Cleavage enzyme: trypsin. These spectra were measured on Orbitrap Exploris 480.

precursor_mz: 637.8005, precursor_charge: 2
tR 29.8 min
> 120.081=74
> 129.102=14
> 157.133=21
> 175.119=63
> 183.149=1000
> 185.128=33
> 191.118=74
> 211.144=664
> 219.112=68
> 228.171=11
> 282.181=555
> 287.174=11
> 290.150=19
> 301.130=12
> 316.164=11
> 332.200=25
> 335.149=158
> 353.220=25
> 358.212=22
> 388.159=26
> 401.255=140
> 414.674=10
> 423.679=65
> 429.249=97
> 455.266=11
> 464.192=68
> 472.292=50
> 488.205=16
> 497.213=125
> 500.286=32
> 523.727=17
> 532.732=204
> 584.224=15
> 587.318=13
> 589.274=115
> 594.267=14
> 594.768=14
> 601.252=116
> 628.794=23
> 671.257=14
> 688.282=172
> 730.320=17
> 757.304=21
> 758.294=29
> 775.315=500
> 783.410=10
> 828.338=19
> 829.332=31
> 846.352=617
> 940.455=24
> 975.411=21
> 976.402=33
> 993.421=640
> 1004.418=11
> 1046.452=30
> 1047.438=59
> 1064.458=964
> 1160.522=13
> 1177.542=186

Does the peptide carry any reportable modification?
Yes, namely carbamidomethylation on C10.

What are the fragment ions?
y1 +R	175.119
y2 +C[Carbamidomethyl]	335.149
y3 +E	464.192
y4 +H	601.252
y5 +S	688.282
y6 +S	775.315
y6(2+)	388.159
y7 +A	846.352
y7(2+)	423.679
y8 +F	993.421
y8(2+)	497.213
y9 +A	1064.458
y9(2+)	532.732
y10 +L	1177.542
y10(2+)	589.274
b2 +PL	211.144
b3 +A	282.181
b4 +F	429.249
b5 +A	500.286
b6 +S	587.318
b9 +SHE	940.455
y4-NH3	584.224
y5-NH3	671.257
y6-H2O	757.304
y6-NH3	758.294
y7-H2O	828.338
y7-NH3	829.332
y7-H2O(2+)	414.674
y8-H2O	975.411
y8-NH3	976.402
y8-H2O(2+)	488.205
y9-H2O	1046.452
y9-NH3	1047.438
y9-H2O(2+)	523.727
y10-NH3	1160.522
a2	183.149
a4	401.255
a5	472.292
p-H2O(2+)	628.794
int(LA-CO)	157.133
int(LA)	185.128
int(AF-CO)	191.118
int(AF)	219.112
int(AFA)	290.150
immonium F	120.081

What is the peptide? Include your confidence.
PLAFASSHEC[Carbamidomethyl]R
Match confidence: 99%

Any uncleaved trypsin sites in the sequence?
Count: 0.

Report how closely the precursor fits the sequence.
m/z (calc) = 637.8010; error = -0.7 ppm.

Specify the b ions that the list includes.
b2, b3, b4, b5, b6 and b9.